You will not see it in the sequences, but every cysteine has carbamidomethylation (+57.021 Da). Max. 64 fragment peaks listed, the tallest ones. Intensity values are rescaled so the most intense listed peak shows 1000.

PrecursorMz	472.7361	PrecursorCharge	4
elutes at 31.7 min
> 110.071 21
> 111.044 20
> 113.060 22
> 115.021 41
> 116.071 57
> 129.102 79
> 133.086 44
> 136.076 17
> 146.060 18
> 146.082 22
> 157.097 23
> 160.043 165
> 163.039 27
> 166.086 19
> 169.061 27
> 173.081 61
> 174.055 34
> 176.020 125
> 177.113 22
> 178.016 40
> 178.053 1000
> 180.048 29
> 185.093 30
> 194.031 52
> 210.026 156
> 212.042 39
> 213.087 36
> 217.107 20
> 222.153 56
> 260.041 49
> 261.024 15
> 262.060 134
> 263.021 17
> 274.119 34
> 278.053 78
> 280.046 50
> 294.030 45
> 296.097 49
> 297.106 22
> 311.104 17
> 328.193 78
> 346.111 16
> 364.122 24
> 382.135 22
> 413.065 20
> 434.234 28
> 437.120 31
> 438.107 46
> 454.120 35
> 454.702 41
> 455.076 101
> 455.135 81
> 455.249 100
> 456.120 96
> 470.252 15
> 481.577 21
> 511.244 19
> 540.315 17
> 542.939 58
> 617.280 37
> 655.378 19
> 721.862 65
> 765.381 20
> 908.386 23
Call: DWDKPEHIPDPDAKKP 0.90
Modifications: none
Precursor error: -0.5 ppm
Share of listed intensity explained: 11%
Cleavages seen: 5 of 15
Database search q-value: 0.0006
Protein: Calreticulin (CALR, P27797)
Protein positions: 235-250
Protein's organism: Homo sapiens
Fragment ions: [(116.071, "y1"), (222.153, "y4++"), (655.378, "y6"), (328.193, "y6++"), (434.234, "y8++"), (908.386, "b7"), (454.702, "b7++"), (511.244, "b8++"), (617.280, "b10++"), (540.315, "y5-H2O"), (274.119, "a2"), (110.071, "immonium H")]

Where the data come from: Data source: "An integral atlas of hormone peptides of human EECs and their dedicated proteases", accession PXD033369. Sample from Homo sapiens. Experimental condition: genotype: CPE knockout. Was there a digestion step? No, the peptides were measured without protease treatment. Mass spectrometer: Orbitrap Exploris 480.